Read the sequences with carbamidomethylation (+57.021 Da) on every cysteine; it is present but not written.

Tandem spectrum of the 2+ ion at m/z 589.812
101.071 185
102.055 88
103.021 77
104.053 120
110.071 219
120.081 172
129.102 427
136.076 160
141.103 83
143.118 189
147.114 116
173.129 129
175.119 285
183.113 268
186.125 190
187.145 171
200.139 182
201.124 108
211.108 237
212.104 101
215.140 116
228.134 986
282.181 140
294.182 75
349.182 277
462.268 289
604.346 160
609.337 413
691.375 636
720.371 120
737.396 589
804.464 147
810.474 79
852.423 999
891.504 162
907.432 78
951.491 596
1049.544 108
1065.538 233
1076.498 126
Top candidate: LNVDQFISSR [0.99]
Modifications: none; Formula: C51H83N15O17; Monoisotopic mass: 1177.6091 Da; Source protein: Ribonucleases P/MRP protein subunit POP1 (POP1, P41812); Protein's organism: Saccharomyces cerevisiae; Precursor neutral mass: 1177.609 Da; Order not fixed by the main ion series: none
Fragment matches: 175.119: y1, 349.182: y3, 462.268: y4, 609.337: y5, 737.396: y6, 852.423: y7, 951.491: y8, 1065.538: y9, 228.134: b2, 720.371: y6-NH3, 211.108: b2-NH3, 200.139: a2, 173.129: internal IS-CO, 183.113: internal IS-H2O, 201.124: internal IS, 101.071: Q immonium, 120.081: F immonium

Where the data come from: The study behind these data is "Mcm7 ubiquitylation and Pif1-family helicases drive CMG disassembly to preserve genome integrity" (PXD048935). The sample was taken from Saccharomyces cerevisiae. The sample: strain: W303 background; material: cell extract immunoprecipitate; time: mid S-phase; extract: IgG immunoprecipitation, gel lane cut into 40 slices. enzyme=trypsin. The instrument in this experiment was Orbitrap Exploris 480.